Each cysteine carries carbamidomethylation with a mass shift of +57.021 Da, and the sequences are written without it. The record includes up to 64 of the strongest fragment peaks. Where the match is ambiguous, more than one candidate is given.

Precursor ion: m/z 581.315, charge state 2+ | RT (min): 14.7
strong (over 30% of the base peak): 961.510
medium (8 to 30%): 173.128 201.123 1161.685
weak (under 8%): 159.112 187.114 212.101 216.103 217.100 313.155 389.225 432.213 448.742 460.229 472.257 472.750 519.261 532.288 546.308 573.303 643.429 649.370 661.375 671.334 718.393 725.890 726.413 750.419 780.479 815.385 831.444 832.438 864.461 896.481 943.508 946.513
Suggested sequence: TVPNTFINQK - highly likely, 90%
Modifications: none | Molecular formula: C52H84N14O16 | Share of listed intensity explained: 66% | Bond coverage: 4 of 9 | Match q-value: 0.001 | Measured neutral mass: 1160.615 Da | Order not fixed by the main ion series: T1-V2, F6-K10
Labelled peaks: 649.37 is y5, 750.42 is y6, 864.46 is y7, 961.51 is y8, 201.12 is b2, 943.51 is y8-H2O, 472.26 is y8-H2O^2+, 472.75 is y8-NH3^2+, 173.13 is a2, 573.30 is internal-PNTFI

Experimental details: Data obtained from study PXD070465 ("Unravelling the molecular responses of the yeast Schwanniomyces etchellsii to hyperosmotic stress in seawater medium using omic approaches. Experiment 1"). Sample conditions: organism: Schwanniomyces etchellsii; strain: CECT 11406; material: yeast cells. Peptides were produced with trypsin as the protease. Instrument | TripleTOF 6600+.